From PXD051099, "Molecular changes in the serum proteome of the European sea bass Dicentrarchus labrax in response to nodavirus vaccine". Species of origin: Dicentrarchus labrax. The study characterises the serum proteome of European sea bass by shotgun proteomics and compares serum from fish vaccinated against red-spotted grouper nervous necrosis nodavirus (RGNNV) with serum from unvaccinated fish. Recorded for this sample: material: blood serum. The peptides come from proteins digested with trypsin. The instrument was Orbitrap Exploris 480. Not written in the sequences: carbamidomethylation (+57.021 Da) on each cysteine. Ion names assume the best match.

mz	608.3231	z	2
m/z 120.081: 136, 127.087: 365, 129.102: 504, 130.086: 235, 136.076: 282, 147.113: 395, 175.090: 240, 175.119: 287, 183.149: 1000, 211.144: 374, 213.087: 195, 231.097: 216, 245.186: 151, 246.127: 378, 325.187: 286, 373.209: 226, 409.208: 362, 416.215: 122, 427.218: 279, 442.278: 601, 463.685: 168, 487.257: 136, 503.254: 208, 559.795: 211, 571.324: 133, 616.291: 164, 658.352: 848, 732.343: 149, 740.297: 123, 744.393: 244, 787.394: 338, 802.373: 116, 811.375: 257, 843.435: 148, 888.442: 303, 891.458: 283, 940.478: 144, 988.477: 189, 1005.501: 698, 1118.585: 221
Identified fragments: 147.11 -> y1 +K, 373.21 -> y3 +PE, 487.26 -> y4 +N, 616.29 -> y5 +E, 744.39 -> y6 +K, 891.46 -> y7 +F, 1005.50 -> y8 +N, 503.25 -> y8++, 1118.59 -> y9 +L, 559.80 -> y9++, 211.14 -> b2 +PL, 325.19 -> b3 +N, 843.44 -> b7, 129.10 -> y1-H2O, 130.09 -> y1-NH3, 988.48 -> y8-NH3, 183.15 -> a2, 120.08 -> imm. F
Peptide: PLNFKENPEK [very high]
Modifications: none; Calculated mass: 1214.6295 Da; Precursor error: +1.7 ppm; Explained intensity: 48%; Bond coverage: 8 of 9; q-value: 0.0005; Source protein: Antithrombin-III (serpinc1, A0A8P4GC31); Residues: 192-201; Taxon: Dicentrarchus labrax; Observed mass: 1214.632 Da; Termini: one end was not made by the enzyme